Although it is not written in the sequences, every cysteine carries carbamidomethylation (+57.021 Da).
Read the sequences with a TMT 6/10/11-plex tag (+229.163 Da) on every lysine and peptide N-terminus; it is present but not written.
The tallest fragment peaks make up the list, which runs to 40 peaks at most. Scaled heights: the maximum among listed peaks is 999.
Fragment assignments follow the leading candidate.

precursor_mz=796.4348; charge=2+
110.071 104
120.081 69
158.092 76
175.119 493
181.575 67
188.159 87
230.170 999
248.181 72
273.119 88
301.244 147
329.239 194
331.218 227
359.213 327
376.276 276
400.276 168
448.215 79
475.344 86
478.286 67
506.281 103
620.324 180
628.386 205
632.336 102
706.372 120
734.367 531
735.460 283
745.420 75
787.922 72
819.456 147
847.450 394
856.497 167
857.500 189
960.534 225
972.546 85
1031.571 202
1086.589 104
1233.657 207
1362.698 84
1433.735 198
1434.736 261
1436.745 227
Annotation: 175.119: y1 | 448.215: y4 | 632.336: y6 | 745.420: y7 | 972.546: y9 | 1086.589: y10 | 1233.657: y11 | 359.213: b1 | 506.281: b2 | 620.324: b3 | 734.367: b4 | 847.450: b5 | 960.534: b6 | 1031.571: b7 | 158.092: y1-NH3 | 273.119: y2-NH3 | 331.218: a1 | 478.286: a2 | 706.372: a4 | 819.456: a5 | 787.922: parent-NH3²⁺ | 120.081: Imm-F | 230.170: tag ion
Match: EFNNLLALGTDR - 0.99
Chemical formula: C67[13C]4H115N18[15N]O22 | Monoisotopic mass: 1590.8569 Da | Bonds covered: 9 of 11 | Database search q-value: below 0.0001 | Organism: Mus musculus | Measured neutral mass: 1590.855 Da | Residues whose order the peaks leave open: G9-D11

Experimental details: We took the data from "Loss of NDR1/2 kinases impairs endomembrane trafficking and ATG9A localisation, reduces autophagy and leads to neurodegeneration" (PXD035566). Derived from Mus musculus. Experimental condition: strain: C57BL/6J background; material: hippocampus; time: postnatal day 20; extract: total proteome (phospho-enrichment flow-through), high-pH reversed-phase fraction; tmt mix: 5 control and 5 Ndr1/2 double knockout hippocampi; fraction: high-pH fraction 4. The proteins had been digested by trypsin. Which instrument and fragmentation? Orbitrap Eclipse and HCD.